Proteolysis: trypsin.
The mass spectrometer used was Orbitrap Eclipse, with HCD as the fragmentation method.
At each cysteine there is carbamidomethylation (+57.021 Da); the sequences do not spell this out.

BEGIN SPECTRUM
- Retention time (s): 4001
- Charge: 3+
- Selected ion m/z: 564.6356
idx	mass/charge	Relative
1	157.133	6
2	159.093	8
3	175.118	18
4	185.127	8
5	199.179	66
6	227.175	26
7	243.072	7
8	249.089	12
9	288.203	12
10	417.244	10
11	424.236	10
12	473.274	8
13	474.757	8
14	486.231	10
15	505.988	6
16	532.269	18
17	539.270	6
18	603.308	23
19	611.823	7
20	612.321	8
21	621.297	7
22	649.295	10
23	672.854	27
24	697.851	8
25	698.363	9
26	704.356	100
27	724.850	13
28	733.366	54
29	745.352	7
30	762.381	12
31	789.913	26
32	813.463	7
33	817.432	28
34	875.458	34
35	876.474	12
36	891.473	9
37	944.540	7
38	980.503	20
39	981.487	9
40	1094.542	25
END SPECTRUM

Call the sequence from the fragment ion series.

The precursor at m/z 564.6356 with charge 3+ has a neutral mass of 1690.885 Da.

We read the y series from the C-terminus, starting from water plus a proton (19.018):
y1 175.118: +156.100 = R
y2 288.203: +113.085 = L/I
y3 417.244: +129.041 = E
y4 532.269: +115.025 = D
y5 603.308: +71.039 = A
y6 704.356: +101.048 = T
y7 817.432: +113.076 = L/I
y8 980.503: +163.071 = Y
y9 1094.542: +114.039 = N
Subtracting the last y ion from MH+: 597.35 = a gap, not read here

The b-ion series, read from the N-terminus, with a start of 1.007 (one proton):
b2 227.175: +226.168 = perhaps L/I + L/I
b(n) 875.458: +648.283 = a gap, not read here

The complement of y 1094.542 lies 371.18 from b 227.175: a gap, not read here

That gives <226.168><371.18>NYLTADELR; these steps do not settle the rest. Each L may be isoleucine.

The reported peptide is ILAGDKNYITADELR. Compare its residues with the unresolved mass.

226.168 = IL (calculated 226.168)
371.18 = AGDK (calculated 371.180)
Peptide mass: 1690.889 Da (calculated).

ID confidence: 99%
Assigned peaks: 175.118 = y1; 288.203 = y2; 417.244 = y3; 532.269 = y4; 603.308 = y5; 704.356 = y6; 817.432 = y7; 980.503 = y8; 1094.542 = y9; 611.823 = y10^2+; 697.851 = y12^2+; 733.366 = y13^2+; 789.913 = y14^2+; 227.175 = b2; 875.458 = b8; 724.850 = y13-17^2+; 199.179 = a2; 157.133 = int LA-28; 185.127 = int LA; 612.321 = y10^2+ isotope